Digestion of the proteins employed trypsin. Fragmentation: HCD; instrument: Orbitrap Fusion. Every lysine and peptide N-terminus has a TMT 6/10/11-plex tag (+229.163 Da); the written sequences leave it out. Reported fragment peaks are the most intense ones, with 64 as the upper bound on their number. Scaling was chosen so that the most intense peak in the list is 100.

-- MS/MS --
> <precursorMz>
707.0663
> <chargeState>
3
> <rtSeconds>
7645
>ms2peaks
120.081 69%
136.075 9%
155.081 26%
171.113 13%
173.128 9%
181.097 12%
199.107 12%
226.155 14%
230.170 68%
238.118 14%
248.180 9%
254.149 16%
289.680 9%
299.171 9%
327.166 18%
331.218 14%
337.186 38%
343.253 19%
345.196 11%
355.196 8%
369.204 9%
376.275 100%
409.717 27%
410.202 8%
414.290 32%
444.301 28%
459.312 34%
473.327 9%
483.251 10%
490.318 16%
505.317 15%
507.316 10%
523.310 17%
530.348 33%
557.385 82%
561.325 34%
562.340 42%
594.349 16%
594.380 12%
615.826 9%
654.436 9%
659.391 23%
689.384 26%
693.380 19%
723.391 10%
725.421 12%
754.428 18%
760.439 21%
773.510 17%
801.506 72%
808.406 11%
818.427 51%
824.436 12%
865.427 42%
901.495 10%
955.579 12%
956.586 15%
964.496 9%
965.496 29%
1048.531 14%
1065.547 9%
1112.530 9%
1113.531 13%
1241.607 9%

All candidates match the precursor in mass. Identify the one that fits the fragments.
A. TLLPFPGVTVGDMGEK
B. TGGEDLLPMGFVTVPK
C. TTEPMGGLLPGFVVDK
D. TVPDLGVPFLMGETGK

Option A.

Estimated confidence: 99%
Fragment matches: immonium F (120.081), intact tag (230.170), int(PGV) (254.149), b1 (331.218), int(PGVT) (355.196), y1 (376.275), b2 (444.301), y2 (505.317), b3 (557.385), y3 (562.340), b4 (654.436), y4 (693.380), a5 (773.510), b5 (801.506), y5 (808.406), y6 (865.427), b7 (955.579), y7 (964.496), y8 (1065.547)